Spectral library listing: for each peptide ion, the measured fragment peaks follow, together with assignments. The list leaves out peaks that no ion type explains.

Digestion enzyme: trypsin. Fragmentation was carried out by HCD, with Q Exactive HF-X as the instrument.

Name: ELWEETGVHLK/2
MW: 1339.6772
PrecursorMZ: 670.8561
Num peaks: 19
110.073 19 imm. H
129.104 8 y1-H2O
147.115 13 y1
159.094 100 imm. W
215.142 59 a2
243.137 19 b2
260.201 11 y2
316.134 19 internal-WE
397.262 22 y3
411.208 16 b3-H2O
541.277 24 y9-NH3(2+)
549.791 14 y9(2+)
553.354 16 y5
654.404 27 y6
765.436 9 y7-H2O
783.447 35 y7
894.480 9 y8-H2O
912.492 43 y8
1098.573 29 y9
Est. probability: 99%

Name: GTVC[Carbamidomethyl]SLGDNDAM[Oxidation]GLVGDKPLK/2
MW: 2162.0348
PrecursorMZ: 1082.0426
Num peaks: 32
129.104 13 y1-H2O
133.045 18 imm. C(cam)
147.115 16 y1
240.138 35 b3-H2O
258.149 12 b3
260.110 11 internal-VC[Carbamidomethyl]
357.255 92 y3
418.182 17 b4
485.352 73 y4
487.205 17 b5-H2O
505.215 11 b5
590.306 12 a6
600.291 24 b6-H2O
618.303 11 b6
657.405 79 y6
756.473 36 y7
790.348 12 b8
873.452 12 y17(2+)
921.469 11 y18-CH4SO(2+)
926.585 27 y9
953.472 22 y18(2+)
953.970 30 y18(2+)+i
1050.040 71 parent-CH4SO(2+)
1050.543 100 parent-CH4SO(2+)+i
1073.037 18 parent-H2O(2+)
1073.539 34 parent-H2O(2+)+i
1144.656 26 y11
1373.735 20 y13
1481.781 19 y15-CH4SO
1545.779 46 y15
1658.865 10 y16
1745.898 11 y17
Est. probability: 99%

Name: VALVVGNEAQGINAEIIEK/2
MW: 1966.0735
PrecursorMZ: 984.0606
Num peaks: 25
129.104 9 y1-H2O
147.115 10 y1
171.115 28 b2
185.168 12 internal-LV-CO
213.163 8 internal-LV
257.128 8 internal-AQG
258.149 10 y2-H2O
276.160 14 y2
284.201 100 b3
355.275 33 a4
369.255 11 internal-LVVG
383.271 73 b4
389.243 24 y3
482.341 11 b5
631.377 7 y5
702.415 7 y6
782.454 7 b8
816.461 25 y7
986.566 31 y9
1114.629 14 y10
1185.665 24 y11
1314.717 9 y12
1428.756 9 y13
1485.779 38 y14
1584.844 22 y15
Est. probability: 99%